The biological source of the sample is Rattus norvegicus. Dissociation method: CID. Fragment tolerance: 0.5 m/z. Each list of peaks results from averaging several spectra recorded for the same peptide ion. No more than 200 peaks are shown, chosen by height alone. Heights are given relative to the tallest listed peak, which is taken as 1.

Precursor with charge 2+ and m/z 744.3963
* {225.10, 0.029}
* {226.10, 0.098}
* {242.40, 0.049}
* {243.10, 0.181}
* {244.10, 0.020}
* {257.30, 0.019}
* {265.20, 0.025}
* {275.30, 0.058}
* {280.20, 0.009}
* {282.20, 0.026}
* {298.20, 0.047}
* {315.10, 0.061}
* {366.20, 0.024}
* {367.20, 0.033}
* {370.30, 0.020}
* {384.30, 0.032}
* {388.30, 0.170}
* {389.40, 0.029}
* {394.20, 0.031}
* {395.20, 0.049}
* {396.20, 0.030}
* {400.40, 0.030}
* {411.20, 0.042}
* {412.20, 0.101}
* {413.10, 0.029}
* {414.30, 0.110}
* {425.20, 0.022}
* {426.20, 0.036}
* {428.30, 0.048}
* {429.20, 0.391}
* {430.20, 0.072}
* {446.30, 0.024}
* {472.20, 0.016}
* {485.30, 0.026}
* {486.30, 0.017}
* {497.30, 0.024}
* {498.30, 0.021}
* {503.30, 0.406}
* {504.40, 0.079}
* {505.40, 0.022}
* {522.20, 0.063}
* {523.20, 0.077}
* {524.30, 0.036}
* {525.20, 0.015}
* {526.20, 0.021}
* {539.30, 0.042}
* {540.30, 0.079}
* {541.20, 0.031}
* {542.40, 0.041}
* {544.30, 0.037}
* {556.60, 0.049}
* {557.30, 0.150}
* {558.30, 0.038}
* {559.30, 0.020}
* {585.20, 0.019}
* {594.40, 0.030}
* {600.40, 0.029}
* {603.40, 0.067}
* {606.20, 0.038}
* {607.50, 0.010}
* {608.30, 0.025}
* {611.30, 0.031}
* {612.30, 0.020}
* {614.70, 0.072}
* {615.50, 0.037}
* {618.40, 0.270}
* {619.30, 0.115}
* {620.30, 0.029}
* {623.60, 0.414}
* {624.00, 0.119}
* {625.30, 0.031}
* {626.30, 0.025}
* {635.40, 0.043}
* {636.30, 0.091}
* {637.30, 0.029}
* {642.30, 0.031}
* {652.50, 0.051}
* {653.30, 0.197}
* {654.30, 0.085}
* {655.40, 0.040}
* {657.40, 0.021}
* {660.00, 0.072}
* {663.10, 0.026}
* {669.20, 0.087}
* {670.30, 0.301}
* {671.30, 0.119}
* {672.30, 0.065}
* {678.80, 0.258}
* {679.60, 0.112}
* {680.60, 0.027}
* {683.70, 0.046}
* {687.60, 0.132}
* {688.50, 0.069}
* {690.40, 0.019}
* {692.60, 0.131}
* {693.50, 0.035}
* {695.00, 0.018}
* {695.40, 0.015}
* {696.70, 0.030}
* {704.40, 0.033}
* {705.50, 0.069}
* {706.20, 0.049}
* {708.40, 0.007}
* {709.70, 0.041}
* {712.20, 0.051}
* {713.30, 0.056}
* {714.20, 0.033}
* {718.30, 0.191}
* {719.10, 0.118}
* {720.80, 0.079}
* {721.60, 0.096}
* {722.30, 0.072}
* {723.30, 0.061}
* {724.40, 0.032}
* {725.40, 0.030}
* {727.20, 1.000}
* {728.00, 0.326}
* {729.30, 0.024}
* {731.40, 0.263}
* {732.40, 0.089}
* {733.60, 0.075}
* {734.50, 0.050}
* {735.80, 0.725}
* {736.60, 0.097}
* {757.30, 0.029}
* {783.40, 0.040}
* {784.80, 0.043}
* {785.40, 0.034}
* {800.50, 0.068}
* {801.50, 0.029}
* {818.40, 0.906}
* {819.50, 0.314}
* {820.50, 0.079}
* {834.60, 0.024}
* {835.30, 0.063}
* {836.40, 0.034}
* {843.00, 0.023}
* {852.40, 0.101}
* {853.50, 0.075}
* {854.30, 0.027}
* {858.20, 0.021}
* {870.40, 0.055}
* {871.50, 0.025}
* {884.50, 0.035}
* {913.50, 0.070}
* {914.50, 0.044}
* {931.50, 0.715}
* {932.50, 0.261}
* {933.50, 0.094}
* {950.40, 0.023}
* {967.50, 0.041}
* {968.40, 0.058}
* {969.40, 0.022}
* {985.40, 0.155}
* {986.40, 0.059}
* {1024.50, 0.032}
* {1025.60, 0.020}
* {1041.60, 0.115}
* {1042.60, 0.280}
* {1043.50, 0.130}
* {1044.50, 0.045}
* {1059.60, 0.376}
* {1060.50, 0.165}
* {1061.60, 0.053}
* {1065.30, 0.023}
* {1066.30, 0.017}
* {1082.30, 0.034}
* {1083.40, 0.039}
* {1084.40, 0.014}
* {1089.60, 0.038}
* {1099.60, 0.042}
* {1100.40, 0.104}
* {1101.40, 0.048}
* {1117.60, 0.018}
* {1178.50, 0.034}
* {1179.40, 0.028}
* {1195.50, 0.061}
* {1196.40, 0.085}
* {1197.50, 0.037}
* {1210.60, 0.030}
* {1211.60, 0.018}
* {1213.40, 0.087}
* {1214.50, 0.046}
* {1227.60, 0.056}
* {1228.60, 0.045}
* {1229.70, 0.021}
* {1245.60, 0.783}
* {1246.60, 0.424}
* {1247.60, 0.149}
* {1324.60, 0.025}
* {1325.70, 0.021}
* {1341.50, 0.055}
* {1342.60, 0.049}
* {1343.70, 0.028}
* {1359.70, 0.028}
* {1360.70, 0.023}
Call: NQWQLSLDDLKK
Confidence: 99%
Other possibilities: none close
Modifications: none
Theoretical neutral mass: 1486.7780 Da
Bond coverage: 9 of 11
From protein: 2',3'-cyclic-nucleotide 3'-phosphodiesterase (Cnp, P13233)
Location: 164-175
Order taken from the database: L10-K12
Labelled peaks: 818.40 is y7, 1245.60 is y10, 735.80 is precursor-18^2+, 931.50 is y8, 1246.60 is y10 isotope, 623.60 is y10^2+, 503.30 is y4, 429.20 is b3, 1059.60 is y9, 819.50 is y7 isotope, 670.30 is b5, 1042.60 is y9-17, 618.40 is y5, 731.40 is y6, 932.50 is y8 isotope, 653.30 is b5-17, 243.10 is b2, 388.30 is y3, 1060.50 is y9 isotope, 985.40 is b8, 557.30 is b4, 687.60 is y11^2+, 1043.50 is y9-17 isotope, 671.30 is b5 isotope, 619.30 is y5 isotope, 1041.60 is y9-18, 1100.40 is b9, 412.20 is b3-17, 852.40 is b7-18, 226.10 is b2-17, 732.40 is y6 isotope, 654.30 is b5-17 isotope, 504.40 is y4 isotope, 540.30 is b4-17, 430.20 is b3 isotope, 913.50 is y8-18, 986.40 is b8 isotope, 968.40 is b8-17, 870.40 is b7, 1101.40 is b9 isotope, 411.20 is b3-18, 539.30 is b4-18, 558.30 is b4 isotope, 642.30 is a5, 541.20 is b4-17 isotope, 225.10 is b2-18, 389.40 is y3 isotope, 413.10 is b3-17 isotope, 757.30 is b6, 485.30 is y4-18, 871.50 is b7 isotope, 1324.60 is b11-17, 969.40 is b8-17 isotope, 1325.70 is b11-17 isotope, 370.30 is y3-18